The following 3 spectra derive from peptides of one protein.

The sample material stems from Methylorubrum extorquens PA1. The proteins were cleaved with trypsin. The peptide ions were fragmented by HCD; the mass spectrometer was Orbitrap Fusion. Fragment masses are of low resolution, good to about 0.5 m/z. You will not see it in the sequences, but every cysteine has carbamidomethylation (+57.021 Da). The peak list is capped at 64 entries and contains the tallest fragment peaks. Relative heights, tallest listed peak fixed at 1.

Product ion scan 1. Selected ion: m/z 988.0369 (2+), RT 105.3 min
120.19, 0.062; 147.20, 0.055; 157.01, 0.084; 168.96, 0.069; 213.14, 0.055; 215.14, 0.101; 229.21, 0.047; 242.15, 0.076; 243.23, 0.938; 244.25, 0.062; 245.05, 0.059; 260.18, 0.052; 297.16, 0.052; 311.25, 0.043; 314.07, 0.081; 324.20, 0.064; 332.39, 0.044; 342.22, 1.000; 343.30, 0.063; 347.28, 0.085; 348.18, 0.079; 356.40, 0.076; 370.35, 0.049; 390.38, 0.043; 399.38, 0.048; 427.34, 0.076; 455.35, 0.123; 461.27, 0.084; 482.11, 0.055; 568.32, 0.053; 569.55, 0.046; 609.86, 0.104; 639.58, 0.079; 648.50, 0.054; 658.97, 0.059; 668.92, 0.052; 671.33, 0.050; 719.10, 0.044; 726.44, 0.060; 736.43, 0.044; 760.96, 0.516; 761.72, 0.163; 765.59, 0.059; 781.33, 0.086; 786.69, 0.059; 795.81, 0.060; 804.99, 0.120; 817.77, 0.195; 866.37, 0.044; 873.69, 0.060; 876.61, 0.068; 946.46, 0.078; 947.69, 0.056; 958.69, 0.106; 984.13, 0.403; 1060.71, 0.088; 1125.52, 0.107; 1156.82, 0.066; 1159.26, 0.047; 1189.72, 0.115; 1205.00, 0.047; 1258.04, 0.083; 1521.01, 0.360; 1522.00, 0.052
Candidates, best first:
1. LEVLPSFELADLSDVSIK 99%
Peak labels:
120.19, 0.062 [imm(F)]; 147.20, 0.055 [y1]; 157.01, 0.084 [?]; 168.96, 0.069 [?]; 213.14, 0.055 [?]; 215.14, 0.101 [a2]; 229.21, 0.047 [?]; 242.15, 0.076 [y2-H2O]; 243.23, 0.938 [b2]; 244.25, 0.062 [?]; 245.05, 0.059 [?]; 260.18, 0.052 [y2]; 297.16, 0.052 [?]; 311.25, 0.043 [?]; 314.07, 0.081 [a3]; 324.20, 0.064 [b3-H2O]; 332.39, 0.044 [?]; 342.22, 1.000 [b3]; 343.30, 0.063 [?]; 347.28, 0.085 [y3]; 348.18, 0.079 [?]; 356.40, 0.076 [?]; 370.35, 0.049 [?]; 390.38, 0.043 [?]; 399.38, 0.048 [?]; 427.34, 0.076 [a4]; 455.35, 0.123 [b4]; 461.27, 0.084 [?]; 482.11, 0.055 [?]; 568.32, 0.053 [?]; 569.55, 0.046 [?]; 609.86, 0.104 [?]; 639.58, 0.079 [b6]; 648.50, 0.054 [y6]; 658.97, 0.059 [?]; 668.92, 0.052 [y12 2+]; 671.33, 0.050 [?]; 719.10, 0.044 [?]; 726.44, 0.060 [?]; 736.43, 0.044 [?]; 760.96, 0.516 [y14 2+]; 761.72, 0.163 [?]; 765.59, 0.059 [?]; 781.33, 0.086 [?]; 786.69, 0.059 [b7]; 795.81, 0.060 [?]; 804.99, 0.120 [?]; 817.77, 0.195 [y15 2+]; 866.37, 0.044 [?]; 873.69, 0.060 [?]; 876.61, 0.068 [y8]; 946.46, 0.078 [?]; 947.69, 0.056 [?]; 958.69, 0.106 [?]; 984.13, 0.403 [?]; 1060.71, 0.088 [y10]; 1125.52, 0.107 [?]; 1156.82, 0.066 [?]; 1159.26, 0.047 [?]; 1189.72, 0.115 [y11]; 1205.00, 0.047 [?]; 1258.04, 0.083 [?]; 1521.01, 0.360 [y14]; 1522.00, 0.052 [y14 iso1]

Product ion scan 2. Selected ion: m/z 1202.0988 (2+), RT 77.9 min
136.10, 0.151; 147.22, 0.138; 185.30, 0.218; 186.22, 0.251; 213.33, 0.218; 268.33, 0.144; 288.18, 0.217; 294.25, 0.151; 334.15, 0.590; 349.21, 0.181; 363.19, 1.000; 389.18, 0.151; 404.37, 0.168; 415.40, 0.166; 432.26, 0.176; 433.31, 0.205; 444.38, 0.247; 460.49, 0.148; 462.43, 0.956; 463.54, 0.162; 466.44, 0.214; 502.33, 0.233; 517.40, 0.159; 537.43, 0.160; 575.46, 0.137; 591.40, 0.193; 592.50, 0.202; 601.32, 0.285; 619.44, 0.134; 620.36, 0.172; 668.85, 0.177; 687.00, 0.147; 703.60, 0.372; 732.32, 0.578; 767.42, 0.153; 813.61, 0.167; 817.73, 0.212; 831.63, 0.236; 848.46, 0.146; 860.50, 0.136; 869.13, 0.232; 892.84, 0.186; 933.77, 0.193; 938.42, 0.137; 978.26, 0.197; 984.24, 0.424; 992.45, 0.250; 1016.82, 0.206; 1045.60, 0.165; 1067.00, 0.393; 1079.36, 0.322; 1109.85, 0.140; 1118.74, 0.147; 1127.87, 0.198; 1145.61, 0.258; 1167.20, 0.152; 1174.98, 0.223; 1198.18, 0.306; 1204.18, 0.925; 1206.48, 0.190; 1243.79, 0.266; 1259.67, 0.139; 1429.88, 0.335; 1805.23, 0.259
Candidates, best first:
1. SVM(+15.99)ADVLQNAVNEANQQIVTDK 99%
Peak labels:
136.10, 0.151 [?]; 147.22, 0.138 [y1]; 185.30, 0.218 [?]; 186.22, 0.251 [?]; 213.33, 0.218 [?]; 268.33, 0.144 [?]; 288.18, 0.217 [?]; 294.25, 0.151 [?]; 334.15, 0.590 [b3]; 349.21, 0.181 [?]; 363.19, 1.000 [y3]; 389.18, 0.151 [?]; 404.37, 0.168 [?]; 415.40, 0.166 [?]; 432.26, 0.176 [?]; 433.31, 0.205 [?]; 444.38, 0.247 [y4-H2O]; 460.49, 0.148 [?]; 462.43, 0.956 [y4]; 463.54, 0.162 [y4 iso1]; 466.44, 0.214 [?]; 502.33, 0.233 [b5-H2O]; 517.40, 0.159 [?]; 537.43, 0.160 [?]; 575.46, 0.137 [y5]; 591.40, 0.193 [a6]; 592.50, 0.202 [?]; 601.32, 0.285 [b6-H2O]; 619.44, 0.134 [b6]; 620.36, 0.172 [?]; 668.85, 0.177 [?]; 687.00, 0.147 [?]; 703.60, 0.372 [y6]; 732.32, 0.578 [b7]; 767.42, 0.153 [?]; 813.61, 0.167 [y7-H2O]; 817.73, 0.212 [?]; 831.63, 0.236 [y7]; 848.46, 0.146 [?]; 860.50, 0.136 [b8]; 869.13, 0.232 [?]; 892.84, 0.186 [?]; 933.77, 0.193 [y17-H2O 2+]; 938.42, 0.137 [?]; 978.26, 0.197 [?]; 984.24, 0.424 [?]; 992.45, 0.250 [?]; 1016.82, 0.206 [y9]; 1045.60, 0.165 [b10]; 1067.00, 0.393 [?]; 1079.36, 0.322 [?]; 1109.85, 0.140 [?]; 1118.74, 0.147 [?]; 1127.87, 0.198 [?]; 1145.61, 0.258 [y10]; 1167.20, 0.152 [?]; 1174.98, 0.223 [?]; 1198.18, 0.306 [?]; 1204.18, 0.925 [?]; 1206.48, 0.190 [?]; 1243.79, 0.266 [?]; 1259.67, 0.139 [y11]; 1429.88, 0.335 [y13]; 1805.23, 0.259 [?]

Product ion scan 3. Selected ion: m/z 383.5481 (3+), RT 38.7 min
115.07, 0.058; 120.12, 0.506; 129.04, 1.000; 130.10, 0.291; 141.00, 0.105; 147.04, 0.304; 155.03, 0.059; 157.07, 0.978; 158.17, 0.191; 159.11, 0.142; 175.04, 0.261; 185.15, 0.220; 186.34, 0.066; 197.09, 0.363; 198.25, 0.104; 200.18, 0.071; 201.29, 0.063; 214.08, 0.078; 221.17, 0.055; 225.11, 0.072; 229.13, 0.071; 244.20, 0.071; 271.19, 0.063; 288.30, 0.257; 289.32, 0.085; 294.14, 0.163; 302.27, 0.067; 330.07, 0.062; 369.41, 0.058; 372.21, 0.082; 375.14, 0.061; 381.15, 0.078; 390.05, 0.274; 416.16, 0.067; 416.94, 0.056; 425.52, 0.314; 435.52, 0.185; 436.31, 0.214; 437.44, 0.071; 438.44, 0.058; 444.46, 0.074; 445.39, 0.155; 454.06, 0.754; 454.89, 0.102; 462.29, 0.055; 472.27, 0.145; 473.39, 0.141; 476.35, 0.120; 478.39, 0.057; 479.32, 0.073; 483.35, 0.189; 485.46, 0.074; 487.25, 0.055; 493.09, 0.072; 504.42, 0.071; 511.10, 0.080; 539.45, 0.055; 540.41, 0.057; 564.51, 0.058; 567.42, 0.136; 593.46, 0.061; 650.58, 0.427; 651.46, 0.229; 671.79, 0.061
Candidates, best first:
1. ALDAKGDLAFK 99%
Peak labels:
115.07, 0.058 [?]; 120.12, 0.506 [imm(F)]; 129.04, 1.000 [y1-H2O]; 130.10, 0.291 [?]; 141.00, 0.105 [?]; 147.04, 0.304 [y1]; 155.03, 0.059 [?]; 157.07, 0.978 [a2]; 158.17, 0.191 [?]; 159.11, 0.142 [?]; 175.04, 0.261 [?]; 185.15, 0.220 [b2]; 186.34, 0.066 [?]; 197.09, 0.363 [?]; 198.25, 0.104 [?]; 200.18, 0.071 [?]; 201.29, 0.063 [?]; 214.08, 0.078 [?]; 221.17, 0.055 [?]; 225.11, 0.072 [?]; 229.13, 0.071 [?]; 244.20, 0.071 [?]; 271.19, 0.063 [?]; 288.30, 0.257 [y5-H2O 2+]; 289.32, 0.085 [?]; 294.14, 0.163 [y2]; 302.27, 0.067 [?]; 330.07, 0.062 [?]; 369.41, 0.058 [?]; 372.21, 0.082 [?]; 375.14, 0.061 [?]; 381.15, 0.078 [?]; 390.05, 0.274 [y7 2+]; 416.16, 0.067 [?]; 416.94, 0.056 [?]; 425.52, 0.314 [y8 2+]; 435.52, 0.185 [?]; 436.31, 0.214 [?]; 437.44, 0.071 [?]; 438.44, 0.058 [?]; 444.46, 0.074 [?]; 445.39, 0.155 [?]; 454.06, 0.754 [?]; 454.89, 0.102 [?]; 462.29, 0.055 [?]; 472.27, 0.145 [?]; 473.39, 0.141 [?]; 476.35, 0.120 [?]; 478.39, 0.057 [y4]; 479.32, 0.073 [?]; 483.35, 0.189 [?]; 485.46, 0.074 [?]; 487.25, 0.055 [?]; 493.09, 0.072 [?]; 504.42, 0.071 [?]; 511.10, 0.080 [?]; 539.45, 0.055 [?]; 540.41, 0.057 [?]; 564.51, 0.058 [?]; 567.42, 0.136 [?]; 593.46, 0.061 [y5]; 650.58, 0.427 [y6]; 651.46, 0.229 [y6 iso1]; 671.79, 0.061 [?]

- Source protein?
  Trigger factor (tig, A9W5F4).

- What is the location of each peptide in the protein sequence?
  SVMADVLQNAVNEANQQIVTDK (61-82), ALDAKGDLAFK (106-116), LEVLPSFELADLSDVSIK (119-136).

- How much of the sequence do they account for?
  11% coverage, from 51 of 478 residues.